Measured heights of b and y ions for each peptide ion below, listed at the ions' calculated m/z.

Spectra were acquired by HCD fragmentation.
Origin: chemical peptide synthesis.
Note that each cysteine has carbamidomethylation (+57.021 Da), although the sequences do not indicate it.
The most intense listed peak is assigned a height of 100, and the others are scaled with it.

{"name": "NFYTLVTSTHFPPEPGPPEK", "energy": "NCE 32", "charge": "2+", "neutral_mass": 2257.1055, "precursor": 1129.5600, "data": [[262.119,27,"b2"],[373.208,6,"y3"],[425.182,24,"b3"],[470.261,25,"y4"],[526.230,14,"b4"],[527.282,5,"y5"],[624.335,73,"y6"],[639.314,7,"b5"],[738.382,6,"b6"],[760.873,3,"y14 2+"],[850.430,7,"y8"],[866.949,4,"y16 2+"],[917.473,4,"y17 2+"],[947.483,100,"y9"],[999.004,4,"y18 2+"],[1027.510,4,"b9"],[1094.552,17,"y10"],[1164.568,6,"b10"],[1231.611,13,"y11"],[1311.637,17,"b11"],[1332.658,11,"y12"],[1419.690,15,"y13"],[1520.738,28,"y14"],[1619.806,11,"y15"],[1634.785,8,"b14"],[1732.891,6,"y16"],[1833.938,6,"y17"]]}

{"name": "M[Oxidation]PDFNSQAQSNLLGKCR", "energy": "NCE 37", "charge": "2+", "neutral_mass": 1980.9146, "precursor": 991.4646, "data": [[175.119,23,"y1"],[245.095,32,"b2"],[335.150,52,"y2"],[360.122,24,"b3"],[463.245,14,"y3"],[507.191,15,"b4"],[520.266,93,"y4"],[621.234,7,"b5"],[633.350,58,"y5"],[746.434,23,"y6"],[860.477,24,"y7"],[917.947,9,"y16 2+"],[947.509,78,"y8"],[1075.568,69,"y9"],[1146.605,100,"y10"],[1274.663,36,"y11"],[1361.695,65,"y12"],[1475.738,53,"y13"],[1622.807,25,"y14"],[1737.834,13,"y15"]]}

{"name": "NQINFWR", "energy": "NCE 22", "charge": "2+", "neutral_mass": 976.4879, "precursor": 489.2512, "data": [[175.119,6,"y1"],[243.109,62,"b2"],[311.658,1,"y4 2+"],[356.193,16,"b3"],[361.198,11,"y2"],[368.200,1,"y5 2+"],[432.230,5,"y6 2+"],[470.236,2,"b4"],[508.267,12,"y3"],[617.304,2,"b5"],[622.310,65,"y4"],[735.394,100,"y5"],[803.383,1,"b6"],[863.452,1,"y6"]]}

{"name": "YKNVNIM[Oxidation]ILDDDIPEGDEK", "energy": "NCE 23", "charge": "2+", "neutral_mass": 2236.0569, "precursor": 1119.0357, "data": [[276.155,31,"y2"],[292.166,5,"b2"],[448.204,9,"y4"],[674.299,100,"y6"],[732.404,19,"b6"],[787.383,31,"y7"],[879.439,10,"b7"],[902.410,17,"y8"],[992.523,6,"b8"],[1017.437,29,"y9"],[1045.983,7,"b18 2+"],[1105.607,15,"b9"],[1132.464,20,"y10"],[1220.634,18,"b10"],[1245.548,6,"y11"],[1335.661,7,"b11"],[1358.632,6,"y12"],[1450.688,23,"b12"],[1505.668,9,"y13"],[1563.772,32,"b13"]]}